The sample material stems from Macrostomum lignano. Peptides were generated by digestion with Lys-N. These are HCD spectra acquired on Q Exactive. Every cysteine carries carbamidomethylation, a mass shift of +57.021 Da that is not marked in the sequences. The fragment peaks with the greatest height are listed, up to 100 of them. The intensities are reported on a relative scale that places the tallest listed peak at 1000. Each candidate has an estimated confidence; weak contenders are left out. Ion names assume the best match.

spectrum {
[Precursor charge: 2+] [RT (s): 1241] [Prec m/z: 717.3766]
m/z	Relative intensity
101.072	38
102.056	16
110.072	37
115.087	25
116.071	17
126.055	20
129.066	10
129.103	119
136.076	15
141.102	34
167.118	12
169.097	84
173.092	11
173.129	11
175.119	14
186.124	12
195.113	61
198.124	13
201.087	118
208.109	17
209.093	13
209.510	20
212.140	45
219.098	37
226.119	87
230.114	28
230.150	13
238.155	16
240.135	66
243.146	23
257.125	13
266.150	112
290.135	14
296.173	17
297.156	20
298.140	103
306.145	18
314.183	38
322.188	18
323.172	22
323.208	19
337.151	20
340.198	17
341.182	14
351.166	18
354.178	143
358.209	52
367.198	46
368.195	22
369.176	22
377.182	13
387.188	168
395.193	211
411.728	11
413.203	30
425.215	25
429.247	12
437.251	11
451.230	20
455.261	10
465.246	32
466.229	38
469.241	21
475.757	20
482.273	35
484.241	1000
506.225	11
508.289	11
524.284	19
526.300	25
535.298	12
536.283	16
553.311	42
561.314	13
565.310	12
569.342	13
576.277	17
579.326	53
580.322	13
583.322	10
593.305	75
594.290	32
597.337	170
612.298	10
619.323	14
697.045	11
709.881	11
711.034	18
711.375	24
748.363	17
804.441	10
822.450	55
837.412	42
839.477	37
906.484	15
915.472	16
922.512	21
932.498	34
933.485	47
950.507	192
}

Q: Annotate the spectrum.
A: 219.10 -> y2+, 290.14 -> y3+, 387.19 -> y4+, 484.24 -> y5+, 612.30 -> y6+, 837.41 -> y8+, 230.15 -> b2+, 358.21 -> b3+, 455.26 -> b4+, 526.30 -> b5+, 597.34 -> b6+, 822.45 -> b8+, 411.73 -> b8++, 950.51 -> b9+, 475.76 -> b9++, 524.28 -> b10++, 201.09 -> y2-H2O+, 369.18 -> y4-H2O+, 466.23 -> y5-H2O+, 594.29 -> y6-H2O+, 212.14 -> b2-H2O+, 340.20 -> b3-H2O+, 341.18 -> b3-NH3+, 437.25 -> b4-H2O+, 508.29 -> b5-H2O+, 579.33 -> b6-H2O+, 804.44 -> b8-H2O+, 932.50 -> b9-H2O+, 933.49 -> b9-NH3+, 569.34 -> a6+, 922.51 -> a9+, 141.10 -> internal PA-CO, 167.12 -> internal PP-CO, 169.10 -> internal PA, 195.11 -> internal PP, 198.12 -> internal QP-CO, 226.12 -> internal QP, 230.11 -> internal TQ, 240.14 -> internal PAA, 257.13 -> internal QQ, 266.15 -> internal PPA, 297.16 -> internal QPA, 298.14 -> internal PAE, 323.17 -> internal QPP, 354.18 -> internal PQQ, 368.20 -> internal QPAA, 395.19 -> internal PPAE, 425.22 -> internal APQQ, 451.23 -> internal PQQP, 465.25 -> internal PAAPQ, 593.31 -> internal PAAPQQ, 619.32 -> internal PQQPPA, 101.07 -> immonium Q, 102.06 -> immonium E

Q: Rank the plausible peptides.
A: KTQPAAPQQPPAEA [confident, 99%]